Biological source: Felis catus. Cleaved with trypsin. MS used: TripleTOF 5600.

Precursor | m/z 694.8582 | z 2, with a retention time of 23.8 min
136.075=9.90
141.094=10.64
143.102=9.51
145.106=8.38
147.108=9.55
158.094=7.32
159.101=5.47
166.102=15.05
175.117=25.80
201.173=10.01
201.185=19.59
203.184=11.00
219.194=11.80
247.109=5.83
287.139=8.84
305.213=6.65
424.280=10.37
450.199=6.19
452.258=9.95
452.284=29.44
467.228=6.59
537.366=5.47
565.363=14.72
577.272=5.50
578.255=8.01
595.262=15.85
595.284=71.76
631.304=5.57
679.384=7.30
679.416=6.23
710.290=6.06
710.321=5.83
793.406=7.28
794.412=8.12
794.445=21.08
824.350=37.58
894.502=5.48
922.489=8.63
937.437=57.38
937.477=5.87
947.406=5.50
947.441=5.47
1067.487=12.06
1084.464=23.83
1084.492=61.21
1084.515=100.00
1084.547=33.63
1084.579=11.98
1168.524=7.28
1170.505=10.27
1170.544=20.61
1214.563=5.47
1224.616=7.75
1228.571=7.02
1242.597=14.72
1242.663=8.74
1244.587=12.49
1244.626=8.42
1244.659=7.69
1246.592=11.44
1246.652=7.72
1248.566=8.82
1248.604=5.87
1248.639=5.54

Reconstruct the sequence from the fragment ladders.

With m/z 694.8582 and charge 2+, the precursor has a neutral mass of 1387.702 Da.

y series from the C-terminal end, starting value H2O + H+ (19.018):
y1 175.117: +156.099 = R
y3 467.228: +292.111 = a gap that may be E + Y (this step gives no order)
y4 595.284: +128.056 = Q
y5 710.321: +115.037 = D
y6 824.350: +114.029 = N
y7 937.437: +113.087 = L/I
Spacing between the final y ion and MH+: 451.27 = F with the terminal +304.21

For the b series, read from the N-terminus and start from a proton (1.007):
b1 452.284: +451.277 = F with the terminal +304.21
b2 565.363: +113.079 = L/I
b3 679.416: +114.053 = N
b4 794.445: +115.029 = D
b5 922.489: +128.044 = Q
Subtracting water and the last b ion from MH+: 448.21 = a gap (residues unknown)

Combined: (itraq8)-FLNDQ(292.111 Da)R. These steps give only the mass of each gap. L is written for L/I.

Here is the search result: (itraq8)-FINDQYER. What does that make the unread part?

YE weighs 292.106, for the gap of 292.111.
Its calculated mass is 1387.704 Da, and the precursor gives 1387.702.

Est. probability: 0.99
Assignments: y4 at 595.284; y7 at 937.437; y6 at 824.350; b1 at 452.284; y1 at 175.117; b4 at 794.445; b2 at 565.363; a1 at 424.280; imm. Y at 136.075; y2-NH3 at 287.139; b5 at 922.489; y4-NH3 at 578.255; y1-NH3 at 158.094; cleaved tag at 305.213; y3 at 467.228; b3 at 679.416; y3-NH3 at 450.199; y5 at 710.321; y4-H2O at 577.272; a5 at 894.502; a2 at 537.366